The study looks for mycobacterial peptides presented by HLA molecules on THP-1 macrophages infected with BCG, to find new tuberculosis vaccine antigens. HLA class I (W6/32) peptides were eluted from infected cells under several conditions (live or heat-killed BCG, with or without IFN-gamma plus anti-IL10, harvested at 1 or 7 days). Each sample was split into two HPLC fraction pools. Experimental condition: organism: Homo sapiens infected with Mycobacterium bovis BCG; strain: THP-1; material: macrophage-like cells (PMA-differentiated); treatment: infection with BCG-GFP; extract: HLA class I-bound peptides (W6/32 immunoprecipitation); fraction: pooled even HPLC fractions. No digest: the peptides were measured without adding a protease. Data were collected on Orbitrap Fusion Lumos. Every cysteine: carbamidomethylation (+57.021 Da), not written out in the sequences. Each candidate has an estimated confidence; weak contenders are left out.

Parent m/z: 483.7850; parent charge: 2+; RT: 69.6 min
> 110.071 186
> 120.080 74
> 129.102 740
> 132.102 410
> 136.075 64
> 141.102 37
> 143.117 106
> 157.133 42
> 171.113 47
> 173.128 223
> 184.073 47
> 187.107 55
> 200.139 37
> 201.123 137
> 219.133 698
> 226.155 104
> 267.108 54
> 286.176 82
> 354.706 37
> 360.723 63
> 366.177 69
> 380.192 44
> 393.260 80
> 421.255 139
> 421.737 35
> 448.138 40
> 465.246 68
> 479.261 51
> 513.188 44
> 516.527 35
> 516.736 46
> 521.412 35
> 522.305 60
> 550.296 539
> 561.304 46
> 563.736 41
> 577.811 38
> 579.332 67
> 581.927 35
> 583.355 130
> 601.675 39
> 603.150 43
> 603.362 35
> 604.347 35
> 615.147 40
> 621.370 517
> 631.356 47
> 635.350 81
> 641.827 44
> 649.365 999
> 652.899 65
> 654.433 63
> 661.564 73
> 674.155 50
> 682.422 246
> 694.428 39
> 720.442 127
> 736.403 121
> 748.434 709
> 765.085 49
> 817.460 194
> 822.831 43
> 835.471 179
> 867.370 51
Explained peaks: y1 132.102; y2 219.133; b2 171.113; b4 421.255; b5 550.296; b6 649.365; b7 748.434; b8 835.471; y2-H2O 201.123; b6-H2O 631.356; b8-H2O 817.460; a2 143.117; a4 393.260; a5 522.305; a6 621.370; a7 720.442; internal VS 187.107; internal HE 267.108; internal VVS 286.176; internal HEV 366.177; internal LHE 380.192; internal HEVV 465.246; internal LHEV 479.261; Imm-H 110.071
Possible peptides:
1. GLLHEVVSL (confident, 99%)
PTMs: none | Chemical formula: C44H75N11O13 | Precursor error: +0.9 ppm | Order taken from the database: G1-L2, L3-H4